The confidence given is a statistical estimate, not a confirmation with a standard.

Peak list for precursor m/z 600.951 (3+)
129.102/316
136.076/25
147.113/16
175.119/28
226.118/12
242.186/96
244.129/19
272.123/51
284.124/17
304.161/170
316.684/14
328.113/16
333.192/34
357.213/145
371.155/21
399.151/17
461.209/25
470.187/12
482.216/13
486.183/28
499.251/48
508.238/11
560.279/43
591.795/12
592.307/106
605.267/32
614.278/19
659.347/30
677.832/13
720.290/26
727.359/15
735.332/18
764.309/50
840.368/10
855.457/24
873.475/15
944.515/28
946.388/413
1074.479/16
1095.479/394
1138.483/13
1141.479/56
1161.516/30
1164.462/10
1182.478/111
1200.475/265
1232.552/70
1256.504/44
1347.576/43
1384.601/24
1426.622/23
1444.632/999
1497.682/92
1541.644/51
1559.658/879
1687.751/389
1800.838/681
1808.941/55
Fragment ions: none made
Call: none found

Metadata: Sampled organism(s): Mus musculus. Conditions of this sample: material: CD4+ effector T cells; extract: Strep-Tactin affinity purification of PD-1 complexes. Peptides were generated by digestion with trypsin. Acquired on Orbitrap Fusion Lumos. The peak lists were processed by MaxQuant, which moves fragments of known charge to their 1+ m/z.